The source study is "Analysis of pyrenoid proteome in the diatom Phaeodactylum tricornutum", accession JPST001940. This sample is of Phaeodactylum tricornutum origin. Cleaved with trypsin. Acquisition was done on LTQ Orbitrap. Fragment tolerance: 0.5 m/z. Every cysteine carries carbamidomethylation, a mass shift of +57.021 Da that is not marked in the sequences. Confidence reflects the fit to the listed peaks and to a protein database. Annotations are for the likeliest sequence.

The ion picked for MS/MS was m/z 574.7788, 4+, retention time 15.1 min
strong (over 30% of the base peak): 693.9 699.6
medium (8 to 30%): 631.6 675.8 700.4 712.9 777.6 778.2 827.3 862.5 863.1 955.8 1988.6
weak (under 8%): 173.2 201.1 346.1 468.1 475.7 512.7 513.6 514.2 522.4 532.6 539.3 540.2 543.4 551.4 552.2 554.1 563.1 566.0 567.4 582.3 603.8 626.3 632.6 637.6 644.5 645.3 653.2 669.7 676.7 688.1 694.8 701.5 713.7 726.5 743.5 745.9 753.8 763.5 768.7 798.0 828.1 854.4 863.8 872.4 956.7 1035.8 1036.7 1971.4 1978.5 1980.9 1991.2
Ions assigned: 468.1 = y8++ | 582.3 = y10++ | 631.6 = y11++ | 712.9 = y12++ | 475.7 = y12+++ | 777.6 = y13++ | 827.3 = y14++ | 862.5 = y15++ | 955.8 = y17++ | 637.6 = y17+++ | 675.8 = y18+++ | 699.6 = y19+++ | 201.1 = b2 | 644.5 = b7 | 743.5 = b8 | 872.4 = b9 | 626.3 = b7-H2O | 173.2 = a2 | 645.3 = b7 iso1
ID: SLADGEAVEYVVEEDSN[Deamidated]GRKK (prob. 90%)
Calculated mass: 2295.0866 Da
Error: -0.2 ppm
Explained intensity: 53%
From protein: CSD domain-containing protein (PTTT1_LOCUS41970, A0A8J9X8C8)
Location: 45-65
Taxon: Phaeodactylum tricornutum
Observed mass: 2295.086 Da
Residues the ladder does not order: S1-L2, G5-E6, V12-E13, E14-K21